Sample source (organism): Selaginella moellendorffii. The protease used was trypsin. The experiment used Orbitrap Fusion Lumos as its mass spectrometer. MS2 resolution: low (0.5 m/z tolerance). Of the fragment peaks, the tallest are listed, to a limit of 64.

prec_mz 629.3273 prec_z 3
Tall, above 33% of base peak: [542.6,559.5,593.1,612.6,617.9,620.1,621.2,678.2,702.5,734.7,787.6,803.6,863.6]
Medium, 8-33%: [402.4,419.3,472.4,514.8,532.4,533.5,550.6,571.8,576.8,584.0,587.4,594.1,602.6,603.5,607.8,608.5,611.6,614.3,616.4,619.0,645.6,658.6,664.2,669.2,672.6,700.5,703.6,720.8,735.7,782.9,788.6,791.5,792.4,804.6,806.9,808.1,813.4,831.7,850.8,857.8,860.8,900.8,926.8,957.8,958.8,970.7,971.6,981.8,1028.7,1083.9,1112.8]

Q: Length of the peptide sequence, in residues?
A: Its length is 16 residues.

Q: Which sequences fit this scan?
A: FHQELDSLITGIIDER
Match confidence: 99%
Other candidates: nothing close

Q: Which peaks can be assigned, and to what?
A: 593.1 is b10^2+ | 702.5 is y6 | 803.6 is y7 | 542.6 is b9^2+ | 734.7 is b13^2+ | 678.2 is b12^2+ | 612.6 is b11-H2O^2+ | 532.4 is y4 | 703.6 is y6 isotope | 804.6 is y7 isotope | 645.6 is y5 | 419.3 is y3 | 533.5 is y4 isotope | 970.7 is b8 | 402.4 is y7^2+ or y3-NH3 | 616.4 is y11^2+

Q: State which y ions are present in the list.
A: y3, y4, y5, y6, y7 and y11.

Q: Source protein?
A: Uncharacterized protein (SELMODRAFT_266618, D8QRU3), residues 261 to 276 (shared; other genes: 1).

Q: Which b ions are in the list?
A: b8, b9, b10, b12 and b13.

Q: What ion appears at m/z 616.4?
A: The ion observed at m/z 616.4 is y11^2+. It represents the last 11 residues (DSLITGIIDER), charge 2+.